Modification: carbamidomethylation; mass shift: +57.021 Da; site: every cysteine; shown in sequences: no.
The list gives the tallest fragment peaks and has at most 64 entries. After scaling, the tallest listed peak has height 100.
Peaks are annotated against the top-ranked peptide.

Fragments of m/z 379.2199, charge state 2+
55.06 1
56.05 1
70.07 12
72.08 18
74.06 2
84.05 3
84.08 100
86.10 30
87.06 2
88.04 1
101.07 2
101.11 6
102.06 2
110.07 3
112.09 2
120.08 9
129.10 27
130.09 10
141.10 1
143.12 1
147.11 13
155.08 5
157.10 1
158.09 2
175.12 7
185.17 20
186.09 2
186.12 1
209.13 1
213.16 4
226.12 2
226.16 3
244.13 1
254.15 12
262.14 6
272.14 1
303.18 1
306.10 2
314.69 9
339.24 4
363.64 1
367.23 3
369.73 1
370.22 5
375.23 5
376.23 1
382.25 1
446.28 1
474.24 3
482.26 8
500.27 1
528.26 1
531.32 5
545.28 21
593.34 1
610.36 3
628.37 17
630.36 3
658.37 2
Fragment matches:
y1 175.12
y4 474.24
y5 545.28
y6 658.37
b2 213.16
y1-NH3 158.09
y2-NH3 272.14
y5-NH3 528.26
a2 185.17
V immonium 72.08
L/I immonium 86.10
N immonium 87.06
R-NH3 immonium 112.09
Proposed peptide: VIAANNR (confidence 95%)
Precursor mass error: +1.3 ppm
Bonds covered: 4 of 6
Taxon: Homo sapiens
Order not shown by the fragments: A4-N6
Likely also present: KPGVIDK/2 at m/z 378.73, with y1 147.11, b2 226.16, y2 262.14, b4 382.25, y5 531.32, b6 610.36, y6 628.37

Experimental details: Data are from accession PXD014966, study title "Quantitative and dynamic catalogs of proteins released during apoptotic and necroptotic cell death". Species of origin: Homo sapiens. Recorded for this sample: time: 7 h; method: label-free. Proteolytic enzyme: trypsin. These are HCD spectra.